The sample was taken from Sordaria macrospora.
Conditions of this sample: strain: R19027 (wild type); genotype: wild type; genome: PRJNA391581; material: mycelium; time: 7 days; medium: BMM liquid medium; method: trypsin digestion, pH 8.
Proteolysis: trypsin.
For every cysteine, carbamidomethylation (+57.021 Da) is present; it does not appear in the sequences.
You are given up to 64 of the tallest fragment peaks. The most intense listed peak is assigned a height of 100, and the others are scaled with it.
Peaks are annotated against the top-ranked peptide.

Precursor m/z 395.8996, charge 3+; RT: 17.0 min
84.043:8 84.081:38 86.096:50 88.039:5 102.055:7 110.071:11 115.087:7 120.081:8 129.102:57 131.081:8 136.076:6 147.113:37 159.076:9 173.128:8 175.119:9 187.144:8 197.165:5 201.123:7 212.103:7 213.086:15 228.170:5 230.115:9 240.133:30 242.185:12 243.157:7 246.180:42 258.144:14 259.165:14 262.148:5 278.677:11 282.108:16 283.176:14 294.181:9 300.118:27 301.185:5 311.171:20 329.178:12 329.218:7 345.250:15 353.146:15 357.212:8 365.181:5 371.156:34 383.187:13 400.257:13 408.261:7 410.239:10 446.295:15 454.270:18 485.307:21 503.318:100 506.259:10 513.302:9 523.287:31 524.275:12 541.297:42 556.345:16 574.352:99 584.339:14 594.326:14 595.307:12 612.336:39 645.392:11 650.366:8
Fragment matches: 84.081 [imm. K-17] | 86.096 [imm. L/I] | 88.039 [imm. D] | 129.102 [y1-18] | 131.081 [internal-SA-28] | 147.113 [y1] | 159.076 [internal-SA] | 173.128 [y3^2] | 201.123 [internal-TV] | 212.103 [internal-SAA-18] | 213.086 [internal-PD] | 228.170 [y2-18] | 230.115 [internal-SAA] | 240.133 [internal-GTV-18] | 242.185 [b2] | 243.157 [y5-18^2] | 246.180 [y2] | 258.144 [internal-GTV] | 262.148 [b5-18^2] | 278.677 [y6-18^2] | 282.108 [internal-PDS-18] | 300.118 [internal-PDS] | 345.250 [y3] | 357.212 [internal-GTVV] | 371.156 [internal-PDSA] | 446.295 [y4] | 454.270 [b4] | 485.307 [y5-18] | 503.318 [y5] | 513.302 [a5] | 523.287 [b5-18] | 524.275 [b5-17] | 541.297 [b5] | 556.345 [y6-18] | 574.352 [y6] | 584.339 [a6] | 594.326 [b6-18] | 595.307 [b6-17] | 612.336 [b6] | 645.392 [y7]
Leading candidate: KLPDSAAGTVVK (confidence 0.99)
Modifications: none | Calculated monoisotopic mass: 1184.6765 Da | Explained intensity: 80% | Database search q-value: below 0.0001 | From protein: Phosphatidate phosphatase APP1 catalytic domain-containing protein (SMACR_08329, A0A8S8ZKM2) | Location: 168-179 | Observed mass: 1184.677 Da